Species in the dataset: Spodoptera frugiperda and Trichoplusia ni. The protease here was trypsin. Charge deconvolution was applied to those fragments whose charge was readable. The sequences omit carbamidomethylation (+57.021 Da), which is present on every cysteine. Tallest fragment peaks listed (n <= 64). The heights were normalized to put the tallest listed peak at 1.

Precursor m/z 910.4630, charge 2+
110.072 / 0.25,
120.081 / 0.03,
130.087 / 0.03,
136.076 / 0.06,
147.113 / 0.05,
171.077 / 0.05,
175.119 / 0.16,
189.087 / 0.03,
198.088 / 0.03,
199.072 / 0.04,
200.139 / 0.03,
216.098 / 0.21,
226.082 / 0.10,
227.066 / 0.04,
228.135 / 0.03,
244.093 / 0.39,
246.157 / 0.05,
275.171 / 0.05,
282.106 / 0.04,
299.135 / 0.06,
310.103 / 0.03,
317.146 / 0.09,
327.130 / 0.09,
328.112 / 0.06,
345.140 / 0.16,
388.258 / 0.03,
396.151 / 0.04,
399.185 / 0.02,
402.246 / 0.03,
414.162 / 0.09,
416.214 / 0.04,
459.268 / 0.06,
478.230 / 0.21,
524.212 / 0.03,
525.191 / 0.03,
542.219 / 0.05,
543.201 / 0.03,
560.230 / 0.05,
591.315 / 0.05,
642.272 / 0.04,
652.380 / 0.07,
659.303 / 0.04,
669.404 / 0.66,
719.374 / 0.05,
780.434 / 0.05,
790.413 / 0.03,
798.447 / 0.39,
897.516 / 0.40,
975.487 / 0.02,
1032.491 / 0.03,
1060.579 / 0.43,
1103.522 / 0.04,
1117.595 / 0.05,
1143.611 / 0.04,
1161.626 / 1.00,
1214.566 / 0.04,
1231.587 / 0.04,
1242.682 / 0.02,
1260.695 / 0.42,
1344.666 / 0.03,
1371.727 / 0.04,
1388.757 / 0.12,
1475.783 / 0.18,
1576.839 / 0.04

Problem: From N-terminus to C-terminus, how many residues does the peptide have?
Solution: 17 residues long.

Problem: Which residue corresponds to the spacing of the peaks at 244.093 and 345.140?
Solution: The step is 101.047; threonine (T) has residue mass 101.048 and matches it.

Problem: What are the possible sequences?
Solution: NETSQVTYVEPLGGVAR, 0.99

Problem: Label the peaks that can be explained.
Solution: 1161.63 y11 | 669.40 y7 | 1060.58 y10 | 1260.70 y12 | 897.52 y9 | 244.09 b2 | 798.45 y8 | 216.10 a2 | 1475.78 y14 | 175.12 y1 | 345.14 b3 | 1388.76 y13 | 226.08 b2-H2O | 414.16 b4-H2O | 317.15 a3 | 327.13 b3-H2O | 652.38 y7-NH3 | 328.11 b3-NH3 | 459.27 y5 | 136.08 immonium Y | 171.08 int. TS-H2O | 780.43 y8-H2O | 560.23 b5 | 542.22 b5-H2O | 246.16 y2 | 659.30 b6 | 416.21 int. TSQV | 1371.73 y13-NH3 | 1576.84 y15 | 227.07 b2-NH3 | 1143.61 y11-H2O | 642.27 b6-NH3 | 402.25 y4 | 228.14 int. QV | 543.20 b5-NH3 | 189.09 int. TS | 200.14 int. QV-CO | 1242.68 y12-H2O

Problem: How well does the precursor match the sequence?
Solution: The m/z should be 910.4629 in theory, so the error is +0.1 ppm.

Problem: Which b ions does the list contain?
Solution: b2, b3, b5 and b6.

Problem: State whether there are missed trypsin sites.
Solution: The peptide contains none.